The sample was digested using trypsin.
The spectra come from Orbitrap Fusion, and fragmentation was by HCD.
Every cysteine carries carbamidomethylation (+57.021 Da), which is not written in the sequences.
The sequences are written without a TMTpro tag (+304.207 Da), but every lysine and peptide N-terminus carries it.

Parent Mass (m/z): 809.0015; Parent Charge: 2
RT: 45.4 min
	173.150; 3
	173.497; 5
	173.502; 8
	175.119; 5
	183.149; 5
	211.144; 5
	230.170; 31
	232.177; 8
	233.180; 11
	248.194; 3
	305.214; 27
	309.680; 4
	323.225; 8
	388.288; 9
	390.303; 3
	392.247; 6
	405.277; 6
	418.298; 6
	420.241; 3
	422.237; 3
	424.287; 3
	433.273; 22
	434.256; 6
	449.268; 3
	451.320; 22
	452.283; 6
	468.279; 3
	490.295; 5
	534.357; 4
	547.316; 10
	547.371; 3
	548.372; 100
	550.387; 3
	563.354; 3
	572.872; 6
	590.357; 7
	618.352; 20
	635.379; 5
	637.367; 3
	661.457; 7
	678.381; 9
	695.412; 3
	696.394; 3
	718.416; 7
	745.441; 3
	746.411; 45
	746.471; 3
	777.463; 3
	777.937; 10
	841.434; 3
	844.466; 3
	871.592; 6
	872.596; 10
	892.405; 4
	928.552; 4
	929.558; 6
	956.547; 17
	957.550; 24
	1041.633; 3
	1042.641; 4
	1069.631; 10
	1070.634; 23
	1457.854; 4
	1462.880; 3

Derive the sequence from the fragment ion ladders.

The precursor has m/z 809.0015 and charge 2+, which gives a neutral mass of 1615.988 Da.

y ladder from the C-terminus, baseline water + proton = 19.018:
y1 451.320: +432.302 = K(+304.21)
y2 548.372: +97.052 = P
y3 661.457: +113.085 = L/I
y5 871.592: +210.135 = possibly L/I + P (order not shown)
Subtract the last y ion from the whole peptide (MH+): 745.40 = a gap that this step does not resolve

From the N-terminus, the b series, with one proton (1.007) as its origin:
b1 433.273: +432.266 = Q with the terminal +304.21
b2 490.295: +57.022 = G
b3 547.316: +57.021 = G
b4 618.352: +71.036 = A
b5 746.411: +128.059 = Q
b7 956.547: +210.136 = possibly L/I + P (order not shown)
b8 1069.631: +113.084 = L/I
(MH+ - H2O) less the final b ion: 529.35 = possibly K(+304.21) + P (order not shown)

The steps fix QGGAQ<gap 210.136>LPK, where a mass stands for residues that they leave open. Any L could be I.

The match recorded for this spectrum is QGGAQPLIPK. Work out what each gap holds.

210.136 = PL (calculated 210.137)
Its calculated mass is 1615.991 Da, and the precursor gives 1615.988.

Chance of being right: 0.99
Assigned peaks: internal-PL-CO at 183.149 | internal-PL at 211.144 | cleaved tag at 305.214 | a1 at 405.277 | b1 at 433.273 | y1 at 451.320 | internal-QPLI at 452.283 | b2 at 490.295 | b3 at 547.316 | y2 at 548.372 | a4 at 590.357 | b4 at 618.352 | y3 at 661.457 | a5 at 718.416 | b5 at 746.411 | y5 at 871.592 | a7 at 928.552 | b7 at 956.547 | a8 at 1041.633 | b8 at 1069.631